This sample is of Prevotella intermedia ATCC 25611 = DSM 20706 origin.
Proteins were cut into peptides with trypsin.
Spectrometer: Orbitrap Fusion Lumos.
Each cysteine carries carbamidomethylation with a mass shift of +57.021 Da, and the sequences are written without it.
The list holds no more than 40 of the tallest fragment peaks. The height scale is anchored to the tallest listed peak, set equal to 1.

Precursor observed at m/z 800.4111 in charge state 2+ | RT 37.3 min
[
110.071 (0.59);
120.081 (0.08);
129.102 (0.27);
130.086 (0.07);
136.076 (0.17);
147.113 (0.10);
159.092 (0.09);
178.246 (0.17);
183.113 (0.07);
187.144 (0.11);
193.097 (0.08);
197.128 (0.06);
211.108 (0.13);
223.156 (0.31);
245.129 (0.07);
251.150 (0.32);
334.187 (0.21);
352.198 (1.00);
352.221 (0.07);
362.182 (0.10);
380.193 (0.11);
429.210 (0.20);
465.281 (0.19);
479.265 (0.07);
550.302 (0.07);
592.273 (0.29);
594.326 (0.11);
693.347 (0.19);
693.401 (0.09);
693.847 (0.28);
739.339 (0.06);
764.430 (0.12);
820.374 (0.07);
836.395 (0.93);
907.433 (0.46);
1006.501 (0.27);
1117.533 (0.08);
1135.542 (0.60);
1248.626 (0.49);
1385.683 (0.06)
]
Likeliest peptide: TLHIEVAPFYE(-h2o)GNK 0.85
PTMs: dehydration on E11
Formula: C75H110N18O21
Theoretical neutral mass: 1598.8093 Da
Error: -1.0 ppm
Matched intensity: 91%
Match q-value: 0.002
Precursor neutral mass: 1598.808 Da
Ion assignments:
* 147.113 = y1
* 429.210 = y4
* 592.273 = y5
* 739.339 = y6
* 836.395 = y7
* 907.433 = y8
* 1006.501 = y9
* 1135.542 = y10
* 1248.626 = y11
* 1385.683 = y12
* 693.347 = y12^2
* 352.198 = b3
* 465.281 = b4
* 594.326 = b5
* 764.430 = b7
* 129.102 = y1-H2O
* 130.086 = y1-NH3
* 1117.533 = y10-H2O
* 197.128 = b2-H2O
* 334.187 = b3-H2O
* 187.144 = a2
* 223.156 = LH-CO internal
* 245.129 = PF internal
* 251.150 = LH internal
* 362.182 = HIE-H2O internal
* 380.193 = HIE internal
* 479.265 = HIEV internal
* 110.071 = imm. H
* 120.081 = imm. F
* 136.076 = imm. Y
* 693.847 = y12^2 13C